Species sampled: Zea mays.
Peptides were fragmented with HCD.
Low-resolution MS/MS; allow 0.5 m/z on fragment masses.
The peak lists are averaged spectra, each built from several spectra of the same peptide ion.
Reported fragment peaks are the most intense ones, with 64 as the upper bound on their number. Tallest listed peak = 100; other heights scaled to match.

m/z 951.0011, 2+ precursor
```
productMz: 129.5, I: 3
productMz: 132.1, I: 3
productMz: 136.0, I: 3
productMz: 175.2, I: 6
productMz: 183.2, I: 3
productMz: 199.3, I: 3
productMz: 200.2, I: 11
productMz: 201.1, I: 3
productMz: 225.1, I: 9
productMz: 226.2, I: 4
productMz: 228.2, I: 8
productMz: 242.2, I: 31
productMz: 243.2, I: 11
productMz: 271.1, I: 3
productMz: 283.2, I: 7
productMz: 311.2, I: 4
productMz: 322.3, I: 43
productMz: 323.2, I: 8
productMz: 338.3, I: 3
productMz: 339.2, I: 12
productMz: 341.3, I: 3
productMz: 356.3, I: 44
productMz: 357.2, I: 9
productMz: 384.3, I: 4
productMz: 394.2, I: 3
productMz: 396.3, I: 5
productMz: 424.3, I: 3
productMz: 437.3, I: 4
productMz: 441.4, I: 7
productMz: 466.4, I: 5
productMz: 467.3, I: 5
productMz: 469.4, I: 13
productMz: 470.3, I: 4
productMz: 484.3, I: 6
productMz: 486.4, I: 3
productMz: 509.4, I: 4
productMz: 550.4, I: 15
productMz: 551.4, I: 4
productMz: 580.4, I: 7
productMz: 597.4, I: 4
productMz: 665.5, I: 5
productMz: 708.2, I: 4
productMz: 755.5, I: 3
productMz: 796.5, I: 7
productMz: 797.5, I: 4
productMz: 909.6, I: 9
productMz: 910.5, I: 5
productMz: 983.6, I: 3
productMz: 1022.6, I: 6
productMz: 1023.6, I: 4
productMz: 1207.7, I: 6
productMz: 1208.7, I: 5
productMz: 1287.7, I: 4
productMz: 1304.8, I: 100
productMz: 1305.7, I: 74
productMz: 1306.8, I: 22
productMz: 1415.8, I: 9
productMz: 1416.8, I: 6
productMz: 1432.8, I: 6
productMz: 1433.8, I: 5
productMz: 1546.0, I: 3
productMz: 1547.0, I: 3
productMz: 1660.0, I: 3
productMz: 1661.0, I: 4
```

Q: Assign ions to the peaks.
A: y11 (1304.8), y11 13C (1305.7), b3 (356.3), y2 (322.3), b2 (242.2), y4 (550.4), b4 (469.4), b3-NH3 (339.2), y12-NH3 (1415.8), b2-NH3 (225.1), y7 (909.6), b3 13C (357.2), y6 (796.5), b5-NH3 (580.4), a4 (441.4), y10 (1207.7), y12 (1432.8), y12-NH3 13C (1416.8), y8 (1022.6), y1 (175.2), y5 (665.5), y7 13C (910.5), y12 13C (1433.8), y4 13C (551.4), y3 (437.3), y8 13C (1023.6), y6 13C (797.5), b4 13C (470.3), y14 13C (1661.0), b5 (597.4), y11-NH3 (1287.7), b3-H2O (338.3), y13 (1546.0), y14 (1660.0), y13 13C (1547.0)

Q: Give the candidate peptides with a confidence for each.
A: IQNLQPGQIIMDIDFR
Certainty: 0.99